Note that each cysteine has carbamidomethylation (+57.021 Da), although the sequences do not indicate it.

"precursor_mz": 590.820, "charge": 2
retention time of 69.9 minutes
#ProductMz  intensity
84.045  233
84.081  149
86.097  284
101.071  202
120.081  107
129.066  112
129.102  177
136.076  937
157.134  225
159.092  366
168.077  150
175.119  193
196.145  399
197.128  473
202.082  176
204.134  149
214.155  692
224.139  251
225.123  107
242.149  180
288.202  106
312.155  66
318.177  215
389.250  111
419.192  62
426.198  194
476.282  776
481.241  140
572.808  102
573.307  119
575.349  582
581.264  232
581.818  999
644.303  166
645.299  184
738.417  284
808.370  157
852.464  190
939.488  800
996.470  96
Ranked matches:
* QLSNYVSTLR, probability 99%
Modified residues: none
Calculated monoisotopic mass: 1179.6248 Da
Intensity explained: 66%
Protein: Ferritin (NEMVEDRAFT_v1g123261, A7SM22)
Residues: 135-144
Neutral mass: 1179.625 Da
Ion assignments:
84.045,immonium Q-17
86.097,immonium L/I
101.071,a1
136.076,immonium Y
175.119,y1
202.082,int SN
214.155,a2
224.139,b2-18
225.123,b2-17
242.149,b2
288.202,y2
312.155,b3-17
389.250,y3
426.198,b4-17
476.282,y4
575.349,y5
581.818,precursor-18^2
738.417,y6
852.464,y7
939.488,y8

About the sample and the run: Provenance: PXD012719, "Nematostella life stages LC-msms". The biological source of the sample is Nematostella vectensis. The digestion used trypsin. Instrument = Q Exactive; fragmentation = HCD.